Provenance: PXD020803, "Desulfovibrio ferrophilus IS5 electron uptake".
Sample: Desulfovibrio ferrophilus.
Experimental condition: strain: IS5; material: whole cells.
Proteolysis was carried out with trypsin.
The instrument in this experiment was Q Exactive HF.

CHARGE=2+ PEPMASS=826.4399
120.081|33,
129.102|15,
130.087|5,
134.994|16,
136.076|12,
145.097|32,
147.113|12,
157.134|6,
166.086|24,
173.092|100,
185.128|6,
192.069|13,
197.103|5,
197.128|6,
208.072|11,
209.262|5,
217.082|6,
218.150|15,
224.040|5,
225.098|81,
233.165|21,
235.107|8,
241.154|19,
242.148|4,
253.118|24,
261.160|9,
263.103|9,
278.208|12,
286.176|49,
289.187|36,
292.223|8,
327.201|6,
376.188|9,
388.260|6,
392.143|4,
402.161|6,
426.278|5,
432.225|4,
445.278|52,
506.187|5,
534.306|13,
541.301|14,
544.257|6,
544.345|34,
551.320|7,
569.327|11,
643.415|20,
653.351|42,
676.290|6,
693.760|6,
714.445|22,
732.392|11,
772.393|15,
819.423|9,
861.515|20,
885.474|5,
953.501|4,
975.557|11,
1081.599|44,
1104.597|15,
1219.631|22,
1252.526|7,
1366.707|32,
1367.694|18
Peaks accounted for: imm. F (120.081) | y1-H2O (129.102) | y1-NH3 (130.087) | a2 (145.097) | y1 (147.113) | int(AI-CO) (157.134) | b2 (173.092) | int(AI) (185.128) | y2 (218.150) | int(IF-CO) (233.165) | int(FD-CO) (235.107) | int(VAA) (242.148) | int(IF) (261.160) | int(FD) (263.103) | b3 (286.176) | y3 (289.187) | int(AVVG) (327.201) | int(IFD) (376.188) | y4 (388.260) | int(FDE) (392.143) | int(NFAV) (432.225) | y5 (445.278) | int(FDEN) (506.187) | y6 (544.345) | y7 (643.415) | y8 (714.445) | y9 (861.515) | y10 (975.557) | y11 (1104.597) | y12 (1219.631) | y13 (1366.707)
Hits: {"TAIFDENFAVVGVAAK": 0.99}
Modified residues: none
Elemental formula: C76H118N18O23
Backbone bonds with an ion: 14 of 15
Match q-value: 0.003
Protein match: Large ribosomal subunit protein bL25 (rplY, A0A2Z6AW43)
Residues: 168-183
Residues the ladder does not order: T1-A2